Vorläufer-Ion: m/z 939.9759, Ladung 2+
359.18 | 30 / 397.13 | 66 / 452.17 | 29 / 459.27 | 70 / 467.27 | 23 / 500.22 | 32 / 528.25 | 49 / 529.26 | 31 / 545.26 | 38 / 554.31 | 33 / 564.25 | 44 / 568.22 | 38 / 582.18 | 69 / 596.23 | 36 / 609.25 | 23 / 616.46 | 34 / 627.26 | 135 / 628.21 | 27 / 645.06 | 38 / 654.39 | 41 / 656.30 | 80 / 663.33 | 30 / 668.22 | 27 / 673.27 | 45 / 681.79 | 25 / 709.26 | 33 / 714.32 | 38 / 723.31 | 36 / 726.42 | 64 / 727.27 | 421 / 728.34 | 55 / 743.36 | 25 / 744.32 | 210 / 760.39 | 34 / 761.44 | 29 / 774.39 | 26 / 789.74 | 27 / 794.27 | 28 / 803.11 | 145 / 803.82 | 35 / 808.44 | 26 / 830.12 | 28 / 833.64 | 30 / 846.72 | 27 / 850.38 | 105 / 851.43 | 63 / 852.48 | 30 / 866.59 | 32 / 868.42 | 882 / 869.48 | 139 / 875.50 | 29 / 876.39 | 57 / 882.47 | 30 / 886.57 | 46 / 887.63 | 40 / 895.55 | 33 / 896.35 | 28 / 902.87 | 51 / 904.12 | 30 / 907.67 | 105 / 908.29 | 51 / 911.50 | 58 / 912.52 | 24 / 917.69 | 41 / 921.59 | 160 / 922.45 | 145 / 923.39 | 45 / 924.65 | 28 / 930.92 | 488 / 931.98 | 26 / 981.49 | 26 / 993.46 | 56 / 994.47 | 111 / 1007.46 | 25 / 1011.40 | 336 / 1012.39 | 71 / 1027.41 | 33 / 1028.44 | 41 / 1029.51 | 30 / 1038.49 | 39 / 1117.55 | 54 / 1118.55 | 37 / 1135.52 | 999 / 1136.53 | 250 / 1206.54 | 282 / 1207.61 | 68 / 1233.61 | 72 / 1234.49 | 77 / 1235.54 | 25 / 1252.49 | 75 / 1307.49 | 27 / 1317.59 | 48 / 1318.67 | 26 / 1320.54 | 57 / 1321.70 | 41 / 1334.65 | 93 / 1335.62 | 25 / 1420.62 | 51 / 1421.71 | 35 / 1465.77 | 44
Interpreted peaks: 459.27 = y4, 627.26 = y6 +PA, 714.32 = y7 +S, 868.42 = y9 +PG, 981.49 = y10 +L, 1038.49 = y11 +G, 1135.52 = y12 +P, 1206.54 = y13 +A, 1334.65 = y14 +Q, 545.26 = b5, 673.27 = b6 +Q, 744.32 = b7 +A, 1011.40 = b10 +PGL, 1252.49 = b13 +PGS, 1420.62 = b15 +PA, 609.25 = y6-H2O, 850.38 = y9-H2O, 1117.55 = y12-H2O, 1317.59 = y14-NH3, 397.13 = b4-NH3, 727.27 = b7-NH3, 993.46 = b10-H2O, 994.47 = b10-NH3, 1234.49 = b13-H2O, 930.92 = prec-H2O++, 628.21 = y6 13C, 728.34 = b7-NH3 13C, 869.48 = y9 13C, 1012.39 = b10 13C, 1136.53 = y12 13C, 1207.61 = y13 13C, 1318.67 = y14-NH3 13C, 1335.62 = y14 13C, 1421.71 = b15 13C
Peptide candidates: {"QGDLMQAPGLPGSPAPQSK": "99%"}
PTMs: none
Molecular formula: C80H131N23O27S
Monoisotopic mass: 1877.9305 Da
Mass error: +3.6 ppm
Intensity explained: 66%
Cleavages seen: 9 of 18
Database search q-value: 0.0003
Measured neutral mass: 1877.937 Da
Order taken from the database: Q1-M5, P11-G12, P14-A15, P16-K19

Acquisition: Sample details: run type: standard; material: synthetic tryptic peptide pool. The instrument was Orbitrap Fusion ETD, and the fragmentation method was CID. Fragment masses are of low resolution, good to about 0.5 m/z. No biological sample was used; the peptides were synthesised.